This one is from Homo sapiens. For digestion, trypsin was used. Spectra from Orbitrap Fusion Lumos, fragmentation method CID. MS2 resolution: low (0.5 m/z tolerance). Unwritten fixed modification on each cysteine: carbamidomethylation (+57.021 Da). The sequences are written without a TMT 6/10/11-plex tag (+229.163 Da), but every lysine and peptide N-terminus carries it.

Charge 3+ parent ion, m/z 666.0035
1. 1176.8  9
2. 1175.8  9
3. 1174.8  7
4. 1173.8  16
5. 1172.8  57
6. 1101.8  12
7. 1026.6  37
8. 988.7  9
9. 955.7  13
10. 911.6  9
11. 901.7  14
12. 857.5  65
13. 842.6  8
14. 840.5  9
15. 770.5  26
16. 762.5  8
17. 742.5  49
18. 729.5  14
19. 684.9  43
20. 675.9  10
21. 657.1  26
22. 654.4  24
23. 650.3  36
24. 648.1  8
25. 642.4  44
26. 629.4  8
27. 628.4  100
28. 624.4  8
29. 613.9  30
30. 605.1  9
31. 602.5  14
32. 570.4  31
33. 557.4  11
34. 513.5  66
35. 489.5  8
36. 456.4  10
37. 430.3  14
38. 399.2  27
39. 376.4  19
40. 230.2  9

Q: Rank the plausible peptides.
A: QQAAPDADLSQEPHLF - almost certain

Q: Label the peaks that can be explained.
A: 456.4 [b7++] | 513.5 [y4 or b8++] | 557.4 [b3] | 570.4 [b9++] | 605.1 [b10-H2O++] | 613.9 [b10++] | 624.4 [y5-H2O] | 628.4 [b4] | 629.4 [b4 isotope] | 642.4 [y5] | 675.9 [y12-H2O++] | 684.9 [y12++] | 742.5 [b12++] | 770.5 [y6] | 840.5 [b6 or y7-NH3] | 857.5 [y7] | 911.6 [b7] | 1026.6 [b8]

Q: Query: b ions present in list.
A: b3, b4, b7, b8, b9, b10 and b12.

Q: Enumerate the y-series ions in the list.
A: y5, y6, y7 and y12.

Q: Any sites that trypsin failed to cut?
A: Missed cleavages: none.